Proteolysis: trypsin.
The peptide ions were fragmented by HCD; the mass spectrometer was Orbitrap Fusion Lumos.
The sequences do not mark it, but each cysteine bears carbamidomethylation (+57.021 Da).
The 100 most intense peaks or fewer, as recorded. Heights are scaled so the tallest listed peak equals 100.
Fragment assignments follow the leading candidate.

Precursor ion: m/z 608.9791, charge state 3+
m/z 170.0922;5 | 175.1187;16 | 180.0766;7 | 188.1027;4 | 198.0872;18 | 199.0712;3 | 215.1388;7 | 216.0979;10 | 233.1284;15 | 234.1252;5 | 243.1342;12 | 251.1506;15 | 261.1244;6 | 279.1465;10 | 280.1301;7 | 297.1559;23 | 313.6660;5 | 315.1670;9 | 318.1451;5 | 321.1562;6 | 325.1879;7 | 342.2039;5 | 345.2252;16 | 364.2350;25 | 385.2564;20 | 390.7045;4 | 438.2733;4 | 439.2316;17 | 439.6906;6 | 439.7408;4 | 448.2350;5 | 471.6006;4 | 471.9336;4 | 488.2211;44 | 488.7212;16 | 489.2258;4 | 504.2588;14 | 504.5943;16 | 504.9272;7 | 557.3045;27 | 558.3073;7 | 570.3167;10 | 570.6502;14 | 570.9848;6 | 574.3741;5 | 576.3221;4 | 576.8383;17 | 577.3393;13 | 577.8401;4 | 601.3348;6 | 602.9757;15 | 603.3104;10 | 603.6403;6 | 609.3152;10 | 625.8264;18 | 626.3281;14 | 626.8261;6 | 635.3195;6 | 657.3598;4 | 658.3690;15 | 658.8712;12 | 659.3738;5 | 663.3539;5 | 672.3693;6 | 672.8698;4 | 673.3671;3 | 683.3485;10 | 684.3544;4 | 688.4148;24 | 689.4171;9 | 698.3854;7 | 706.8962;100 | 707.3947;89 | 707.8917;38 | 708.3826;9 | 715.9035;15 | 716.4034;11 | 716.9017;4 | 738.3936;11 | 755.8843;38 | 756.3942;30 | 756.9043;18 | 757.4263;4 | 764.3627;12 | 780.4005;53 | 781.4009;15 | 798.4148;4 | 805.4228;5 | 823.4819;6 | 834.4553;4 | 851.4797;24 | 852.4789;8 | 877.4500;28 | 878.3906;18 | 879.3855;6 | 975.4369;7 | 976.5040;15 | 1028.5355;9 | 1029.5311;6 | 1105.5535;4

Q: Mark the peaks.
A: y(1) +R (175.1187) | y(3) +PL (385.2564) | y(11)++ (625.8264) | y(13)++ +PY (755.8843) | y(13)+++ (504.2588) | y(14)++ +V (805.4228) | b(2) +QS (216.0979) | b(3) +V (315.1670) | y(11)-H3PO4++ (576.8383) | y(12)-H3PO4++ (658.3690) | y(13)-H3PO4++ (706.8962) | b(2)-H2O (198.0872) | b(2)-NH3 (199.0712) | b(3)-H2O (297.1559) | a(2) (188.1027) | parent-H3PO4+++ (576.3221) | parent-H2O+++ (602.9757) | internal PYG (318.1451) | y(13)+++ isotope (504.5943) | y(13)+++ 2nd isotope (504.9272) | y(11)-H3PO4++ isotope (577.3393) | y(11)-H3PO4++ 2nd isotope (577.8401) | parent-H2O+++ isotope (603.3104) | parent-H2O+++ 2nd isotope (603.6403) | y(11)++ isotope (626.3281) | y(11)++ 2nd isotope (626.8261) | y(12)-H3PO4++ isotope (658.8712) | y(12)-H3PO4++ 2nd isotope (659.3738) | y(13)-H3PO4++ isotope (707.3947) | y(13)-H3PO4++ 2nd isotope (707.8917)

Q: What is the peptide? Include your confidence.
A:
#1 QSVPYGMAAVIRS(+79.97)PLR 99%
Probable co-eluting peptide: IEVIEIMTDR, 2+, precursor 609.83. Ions: b(2) (243.1342) | b(3) (342.2039) | y(5) (635.3195) | y(6) (764.3627) | y(7) (877.4500) | y(9) (1105.5535)